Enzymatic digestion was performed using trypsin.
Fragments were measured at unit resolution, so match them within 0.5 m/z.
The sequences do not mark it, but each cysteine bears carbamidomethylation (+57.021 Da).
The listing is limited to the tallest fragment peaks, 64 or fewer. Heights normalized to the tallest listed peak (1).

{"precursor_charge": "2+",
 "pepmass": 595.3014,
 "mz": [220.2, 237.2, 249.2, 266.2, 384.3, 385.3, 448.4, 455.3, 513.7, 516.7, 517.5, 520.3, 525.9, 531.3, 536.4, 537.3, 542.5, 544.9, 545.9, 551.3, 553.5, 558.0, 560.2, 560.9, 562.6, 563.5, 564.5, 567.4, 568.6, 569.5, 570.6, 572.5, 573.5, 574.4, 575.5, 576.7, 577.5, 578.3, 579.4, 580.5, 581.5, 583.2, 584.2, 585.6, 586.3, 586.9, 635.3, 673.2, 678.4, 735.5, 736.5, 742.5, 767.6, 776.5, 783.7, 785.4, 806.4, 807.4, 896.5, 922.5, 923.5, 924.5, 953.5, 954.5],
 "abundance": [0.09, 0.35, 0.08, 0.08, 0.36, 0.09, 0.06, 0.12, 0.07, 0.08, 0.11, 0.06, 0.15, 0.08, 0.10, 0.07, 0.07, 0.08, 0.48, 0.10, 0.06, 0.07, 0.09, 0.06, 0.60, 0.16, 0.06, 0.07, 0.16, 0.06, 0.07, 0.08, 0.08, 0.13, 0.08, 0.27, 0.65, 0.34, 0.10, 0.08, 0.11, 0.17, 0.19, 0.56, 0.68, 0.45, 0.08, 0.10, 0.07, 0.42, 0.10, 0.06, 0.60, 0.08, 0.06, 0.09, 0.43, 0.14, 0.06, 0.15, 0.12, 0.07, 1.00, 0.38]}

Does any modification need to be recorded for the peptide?
No modification to report.

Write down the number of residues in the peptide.
It has 11 residues.

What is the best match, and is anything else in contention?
{"VHFAGTETATR": "near certain"}

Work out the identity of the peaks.
y4+	448.4
y5+	577.5
y6+	678.4
y7+	735.5
y8+	806.4
y9+	953.5
y10++	545.9
b2+	237.2
b3+	384.3
b4+	455.3
b7+	742.5
b9-H2O+	896.5
precursor-H2O++	586.3
b3+ isotope	385.3
y7+ isotope	736.5
y8+ isotope	807.4
y9+ isotope	954.5

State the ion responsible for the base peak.
You are looking at y9+ at m/z 953.5, which corresponds to the last 9 residues (FAGTETATR), charge 1+.

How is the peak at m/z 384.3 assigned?
m/z 384.3 corresponds to b3+, i.e. the first 3 residues (VHF), charge 1+.

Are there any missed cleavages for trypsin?
No.

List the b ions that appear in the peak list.
b2, b3, b4 and b7.